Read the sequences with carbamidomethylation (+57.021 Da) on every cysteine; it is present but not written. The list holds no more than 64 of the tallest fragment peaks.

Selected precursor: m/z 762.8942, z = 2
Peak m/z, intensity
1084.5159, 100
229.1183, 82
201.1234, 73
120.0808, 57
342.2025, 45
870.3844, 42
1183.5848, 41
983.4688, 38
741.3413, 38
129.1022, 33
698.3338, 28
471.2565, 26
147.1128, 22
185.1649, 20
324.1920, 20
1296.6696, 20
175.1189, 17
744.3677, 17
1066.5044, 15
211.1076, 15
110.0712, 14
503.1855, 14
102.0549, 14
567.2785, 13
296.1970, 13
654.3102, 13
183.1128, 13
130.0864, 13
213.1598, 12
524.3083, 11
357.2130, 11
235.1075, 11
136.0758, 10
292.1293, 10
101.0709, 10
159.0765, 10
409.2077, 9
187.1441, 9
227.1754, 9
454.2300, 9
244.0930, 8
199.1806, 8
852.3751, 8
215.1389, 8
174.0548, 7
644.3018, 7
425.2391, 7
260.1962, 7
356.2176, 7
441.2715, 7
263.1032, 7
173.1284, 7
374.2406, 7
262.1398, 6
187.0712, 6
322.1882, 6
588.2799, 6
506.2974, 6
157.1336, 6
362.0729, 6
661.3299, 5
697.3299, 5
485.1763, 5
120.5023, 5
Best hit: EVLVTIESSGTFS(+27.99)K (0.90)
Elemental formula: C67H109N15O25
Theoretical neutral mass: 1523.7719 Da
Backbone bonds with an ion: 11 of 13
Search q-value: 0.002
Protein: Pregnancy zone protein (Pzp, Q61838)
Neutral mass: 1523.774 Da
Peak labels:
m/z 102.05: a1
m/z 120.08: imm(F)
m/z 129.10: y1-H2O
m/z 130.09: y1-NH3
m/z 147.11: y1
m/z 159.08: int(GT)
m/z 185.16: int(VL-CO)
m/z 187.14: int(TI-CO)
m/z 201.12: a2
m/z 211.11: b2-H2O
m/z 213.16: int(VL)
m/z 215.14: int(TI)
m/z 229.12: b2
m/z 235.11: int(FS(+27.99)-CO)
m/z 262.14: y2
m/z 263.10: int(FS(+27.99))
m/z 324.19: b3-H2O
m/z 342.20: b3
m/z 409.21: y3
m/z 441.27: b4
m/z 524.31: b5-H2O
m/z 567.28: y5
m/z 654.31: y6
m/z 741.34: y7
m/z 852.38: y8-H2O
m/z 870.38: y8
m/z 983.47: y9
m/z 1066.50: y10-H2O
m/z 1084.52: y10
m/z 1183.58: y11
m/z 1296.67: y12

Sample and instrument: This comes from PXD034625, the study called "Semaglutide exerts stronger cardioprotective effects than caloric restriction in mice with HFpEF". This one is from Mus musculus. Experimental condition: material: blood plasma. Proteolytic enzyme: trypsin. Ions fragmented via HCD.